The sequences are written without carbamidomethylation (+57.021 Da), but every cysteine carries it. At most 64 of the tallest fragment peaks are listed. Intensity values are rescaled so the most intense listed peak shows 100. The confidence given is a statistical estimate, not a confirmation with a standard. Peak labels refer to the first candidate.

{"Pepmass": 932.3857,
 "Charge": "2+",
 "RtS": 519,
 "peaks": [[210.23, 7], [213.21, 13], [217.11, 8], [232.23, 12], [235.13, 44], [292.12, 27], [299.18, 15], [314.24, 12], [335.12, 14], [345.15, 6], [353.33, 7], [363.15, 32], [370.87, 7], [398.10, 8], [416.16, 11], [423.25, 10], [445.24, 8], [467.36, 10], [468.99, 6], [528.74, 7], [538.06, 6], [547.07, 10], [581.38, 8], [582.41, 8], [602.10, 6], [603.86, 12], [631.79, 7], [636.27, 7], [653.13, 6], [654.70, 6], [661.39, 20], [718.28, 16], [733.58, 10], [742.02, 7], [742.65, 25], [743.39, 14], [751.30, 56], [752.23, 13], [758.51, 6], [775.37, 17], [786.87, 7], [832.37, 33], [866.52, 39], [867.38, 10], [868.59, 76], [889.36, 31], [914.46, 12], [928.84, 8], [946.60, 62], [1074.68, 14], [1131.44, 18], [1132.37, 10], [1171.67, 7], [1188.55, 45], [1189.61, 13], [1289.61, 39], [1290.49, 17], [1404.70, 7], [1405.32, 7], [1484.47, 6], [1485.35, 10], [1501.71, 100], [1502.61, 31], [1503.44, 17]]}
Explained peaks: 232.23 [y2]; 661.39 [y9]; 718.28 [y10]; 775.37 [y11]; 832.37 [y12]; 889.36 [y13]; 445.24 [y13++]; 946.60 [y14]; 1074.68 [y15]; 538.06 [y15++]; 1131.44 [y16]; 1188.55 [y17]; 1289.61 [y18]; 1404.70 [y19]; 1501.71 [y20]; 751.30 [y20++]; 786.87 [y21++]; 235.13 [b2]; 292.12 [b3]; 363.15 [b4]; 416.16 [y5-NH3]; 528.74 [y15-H2O++]; 636.27 [y18-H2O++]; 217.11 [b2-H2O]; 345.15 [b4-H2O]; 335.12 [a4]; 1132.37 [y16 isotope]; 1189.61 [y17 isotope]; 1290.49 [y18 isotope]; 1502.61 [y20 isotope]
Sequence: M[+15.9949]SGAPDTGGQGGGGGGGGGGGSGR
Assignment confidence: 99%
Mods: oxidation on M1
Molecular formula: C68H110N28O32S
Monoisotopic mass: 1862.7562 Da
Source protein: ER membrane protein complex subunit 10 (EMC10, Q5UCC4)
Protein positions: 239-262
Species: Homo sapiens
Neutral mass: 1862.757 Da
Specificity: one end was not made by the enzyme
Order taken from the database: M1-S2, G16-S22, G23-R24

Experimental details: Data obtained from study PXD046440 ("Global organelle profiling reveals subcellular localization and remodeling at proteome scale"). Species listed for the study: Homo sapiens and Human coronavirus OC43. The study maps the subcellular location of human proteins by immuno-capture of organelles and subcellular structures from HEK293 cells carrying CRISPR-introduced endogenous tags, followed by mass spectrometry. It also profiles how protein localization changes after infection with coronavirus OC43. A centrifugation-based nuclear/organelle/cytosol fractionation complements the immunoprecipitations. Sample conditions: strain: HEK293; material: cells. The proteins underwent trypsin digestion. Acquisition details: instrument Orbitrap Fusion Lumos, fragmentation HCD. Expect fragment mass errors of up to 0.5 m/z.